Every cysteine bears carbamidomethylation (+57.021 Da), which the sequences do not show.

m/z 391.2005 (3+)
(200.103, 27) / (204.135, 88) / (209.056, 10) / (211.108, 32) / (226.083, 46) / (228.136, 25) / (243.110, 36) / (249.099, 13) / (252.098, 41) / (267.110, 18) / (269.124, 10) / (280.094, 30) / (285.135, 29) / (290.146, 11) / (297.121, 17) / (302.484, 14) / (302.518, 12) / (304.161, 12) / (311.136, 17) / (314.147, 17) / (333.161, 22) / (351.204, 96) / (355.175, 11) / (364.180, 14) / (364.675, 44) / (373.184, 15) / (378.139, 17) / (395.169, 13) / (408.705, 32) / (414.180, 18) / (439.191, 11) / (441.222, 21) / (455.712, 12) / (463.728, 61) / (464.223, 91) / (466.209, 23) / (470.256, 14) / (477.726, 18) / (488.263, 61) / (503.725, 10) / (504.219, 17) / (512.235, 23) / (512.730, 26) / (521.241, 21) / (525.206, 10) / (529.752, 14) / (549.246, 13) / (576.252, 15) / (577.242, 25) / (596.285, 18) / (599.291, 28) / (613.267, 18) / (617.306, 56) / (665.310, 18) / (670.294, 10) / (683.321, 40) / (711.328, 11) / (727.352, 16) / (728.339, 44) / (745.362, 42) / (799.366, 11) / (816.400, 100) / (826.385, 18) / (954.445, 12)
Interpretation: LNQAQEHFGK (99%)
Modified residues: none | Elemental formula: C51H78N16O16 | Precursor mass error: +1.3 ppm | Matched intensity: 64% | Backbone bonds with an ion: 8 of 9 | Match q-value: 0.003 | Protein's organism: Homo sapiens | Measured neutral mass: 1170.580 Da | Residues whose order the peaks leave open: G9-K10
Assignments:
(200.103, 27) [int QA] / (204.135, 88) [y2] / (209.056, 10) [?] / (211.108, 32) [b2-NH3] / (226.083, 46) [?] / (228.136, 25) [b2] / (243.110, 36) [int NQ] / (249.099, 13) [int EH-H2O] / (252.098, 41) [?] / (267.110, 18) [int EH] / (269.124, 10) [?] / (280.094, 30) [?] / (285.135, 29) [int HF] / (290.146, 11) [?] / (297.121, 17) [?] / (302.484, 14) [?] / (302.518, 12) [?] / (304.161, 12) [?] / (311.136, 17) [?] / (314.147, 17) [int NQA] / (333.161, 22) [?] / (351.204, 96) [y3] / (355.175, 11) [?] / (364.180, 14) [y6-H2O 2+] / (364.675, 44) [y6-NH3 2+] / (373.184, 15) [y6 2+] / (378.139, 17) [?] / (395.169, 13) [int QEH] / (408.705, 32) [y7 2+] / (414.180, 18) [int EHF] / (439.191, 11) [?] / (441.222, 21) [?] / (455.712, 12) [?] / (463.728, 61) [y8-H2O 2+] / (464.223, 91) [y8-NH3 2+] / (466.209, 23) [int AQEH] / (470.256, 14) [y4-H2O] / (477.726, 18) [?] / (488.263, 61) [y4] / (503.725, 10) [?] / (504.219, 17) [?] / (512.235, 23) [?] / (512.730, 26) [?] / (521.241, 21) [y9-NH3 2+] / (525.206, 10) [?] / (529.752, 14) [y9 2+] / (549.246, 13) [?] / (576.252, 15) [?] / (577.242, 25) [?] / (596.285, 18) [?] / (599.291, 28) [y5-H2O] / (613.267, 18) [?] / (617.306, 56) [y5] / (665.310, 18) [?] / (670.294, 10) [?] / (683.321, 40) [?] / (711.328, 11) [?] / (727.352, 16) [y6-H2O] / (728.339, 44) [y6-NH3] / (745.362, 42) [y6] / (799.366, 11) [y7-NH3] / (816.400, 100) [y7] / (826.385, 18) [?] / (954.445, 12) [?]

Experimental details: Species of origin: Homo sapiens. Sample conditions: method: label-free LC-MS/MS, Q Exactive HF-X. The sample was digested using trypsin. Fragmentation was carried out by HCD.